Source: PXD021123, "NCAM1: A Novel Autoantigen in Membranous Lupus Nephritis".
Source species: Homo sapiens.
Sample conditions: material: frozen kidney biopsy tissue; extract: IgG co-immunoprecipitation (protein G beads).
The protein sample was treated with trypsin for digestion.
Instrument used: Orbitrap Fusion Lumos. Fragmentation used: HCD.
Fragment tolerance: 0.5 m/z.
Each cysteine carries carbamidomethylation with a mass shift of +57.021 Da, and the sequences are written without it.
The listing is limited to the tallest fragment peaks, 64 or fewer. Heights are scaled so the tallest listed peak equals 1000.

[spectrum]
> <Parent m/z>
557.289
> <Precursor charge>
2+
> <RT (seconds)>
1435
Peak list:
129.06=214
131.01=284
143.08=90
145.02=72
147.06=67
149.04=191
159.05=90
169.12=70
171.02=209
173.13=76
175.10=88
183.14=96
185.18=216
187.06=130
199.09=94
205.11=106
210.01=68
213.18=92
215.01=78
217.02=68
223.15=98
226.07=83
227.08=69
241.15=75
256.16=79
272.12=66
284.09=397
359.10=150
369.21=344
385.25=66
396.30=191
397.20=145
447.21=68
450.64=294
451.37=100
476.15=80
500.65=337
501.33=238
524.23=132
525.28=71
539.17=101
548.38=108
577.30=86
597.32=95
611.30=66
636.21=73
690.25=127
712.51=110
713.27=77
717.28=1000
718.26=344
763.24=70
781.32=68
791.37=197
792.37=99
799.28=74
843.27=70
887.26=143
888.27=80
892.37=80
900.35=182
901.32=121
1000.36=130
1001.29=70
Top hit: IP[+15.9949]GLP[+15.9949]GAP[+15.9949]GMR
P(correct): 0.60
Runners-up: IP[+15.9949]GLP[+15.9949]GAPGM[+15.9949]R (0.05)
Ions assigned, assuming the first: [(717.28, "y7"), (284.09, "b3"), (369.21, "a4"), (718.26, "y7 13C"), (500.65, "y10^2"), (359.10, "y7^2"), (397.20, "b4"), (887.26, "y9"), (1000.36, "y10"), (548.38, "precursor-H2O^2"), (199.09, "a2"), (175.10, "y1"), (476.15, "y4"), (888.27, "y9 13C"), (256.16, "a3"), (1001.29, "y10 13C"), (227.08, "b2"), (210.01, "b2-NH3")]